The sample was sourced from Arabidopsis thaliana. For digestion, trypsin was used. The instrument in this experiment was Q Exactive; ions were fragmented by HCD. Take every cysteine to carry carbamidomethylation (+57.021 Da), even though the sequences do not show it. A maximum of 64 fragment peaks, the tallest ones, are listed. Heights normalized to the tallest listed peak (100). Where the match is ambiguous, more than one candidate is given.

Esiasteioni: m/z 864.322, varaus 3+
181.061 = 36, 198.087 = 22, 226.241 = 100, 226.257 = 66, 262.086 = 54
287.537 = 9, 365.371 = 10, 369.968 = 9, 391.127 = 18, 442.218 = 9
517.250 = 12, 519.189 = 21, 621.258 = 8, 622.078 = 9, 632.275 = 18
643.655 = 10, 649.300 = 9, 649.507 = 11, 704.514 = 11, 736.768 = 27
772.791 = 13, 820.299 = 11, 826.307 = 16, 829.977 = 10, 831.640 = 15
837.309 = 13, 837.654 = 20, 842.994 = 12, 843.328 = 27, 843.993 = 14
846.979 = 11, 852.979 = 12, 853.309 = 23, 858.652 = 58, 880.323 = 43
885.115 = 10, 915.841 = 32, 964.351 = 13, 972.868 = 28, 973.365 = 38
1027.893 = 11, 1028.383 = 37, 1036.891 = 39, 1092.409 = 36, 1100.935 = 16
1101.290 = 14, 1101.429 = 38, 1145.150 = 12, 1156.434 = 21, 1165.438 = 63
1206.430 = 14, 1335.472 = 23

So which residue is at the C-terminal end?
That is arginine (R).

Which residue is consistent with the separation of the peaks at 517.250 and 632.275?
Difference 115.025, in line with aspartate (D) (residue mass 115.027).

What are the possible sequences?
NM(ox)EQQNASEAHEDDDNDDNNNR
Confidence: confident

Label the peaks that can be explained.
198.087: b2-CH4SO | 262.086: b2 | 391.127: b3 | 517.250: y4 | 519.189: b4 | 632.275: y5 | 736.768: y12²⁺ | 826.307: y21³⁺ | 842.994: parent-CH4SO³⁺ | 843.328: y7-H2O | 858.652: parent-NH3³⁺ | 880.323: y15²⁺ | 915.841: y16²⁺ | 964.351: y17-NH3²⁺ | 972.868: y17²⁺ | 973.365: y17²⁺+i | 1027.893: y18-H2O²⁺ | 1028.383: y18-NH3²⁺ | 1036.891: y18²⁺ | 1092.409: y19-NH3²⁺ | 1100.935: y19²⁺ | 1101.429: b10-H2O | 1156.434: y20-H2O²⁺ | 1165.438: y20²⁺ | 1206.430: y10 | 1335.472: y11